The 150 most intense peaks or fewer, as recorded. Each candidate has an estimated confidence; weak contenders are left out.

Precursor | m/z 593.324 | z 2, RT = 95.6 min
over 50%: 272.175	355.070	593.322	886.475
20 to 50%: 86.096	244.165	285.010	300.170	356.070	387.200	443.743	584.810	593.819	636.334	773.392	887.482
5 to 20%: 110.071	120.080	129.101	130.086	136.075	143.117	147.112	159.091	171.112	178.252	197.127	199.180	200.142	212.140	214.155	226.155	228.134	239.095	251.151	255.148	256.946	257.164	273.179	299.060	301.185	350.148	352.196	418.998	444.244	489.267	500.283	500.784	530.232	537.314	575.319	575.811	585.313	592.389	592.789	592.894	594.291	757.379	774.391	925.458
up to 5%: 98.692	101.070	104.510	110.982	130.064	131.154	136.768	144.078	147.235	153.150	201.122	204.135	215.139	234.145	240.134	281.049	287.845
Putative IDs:
1. WILHFGTSPK [very high, 99%]
PTMs: none
Elemental formula: C58H84N14O13
Theoretical neutral mass: 1184.6342 Da
Share of listed intensity explained: 58%
Order not shown by the fragments: G6-S8
Peaks accounted for: 86.096 Imm-L/I, 110.071 Imm-H, 120.080 Imm-F, 129.101 y1-H2O, 130.086 y1-NH3, 147.112 y1, 159.091 Imm-W, 226.155 y2-H2O, 244.165 y2, 251.151 internal LH, 272.175 a2, 273.179 a2 isotope, 300.170 b2, 387.200 y7^2, 443.743 y8^2, 444.244 y8^2 isotope, 489.267 y5, 500.283 y9^2, 500.784 y9^2 isotope, 584.810 prec-NH3^2, 585.313 prec-NH3^2 isotope, 593.322 prec^2, 593.819 prec^2 isotope, 636.334 y6, 773.392 y7, 774.391 y7 isotope, 886.475 y8, 887.482 y8 isotope

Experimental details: The protein sample was treated with trypsin for digestion. Fragmented by HCD.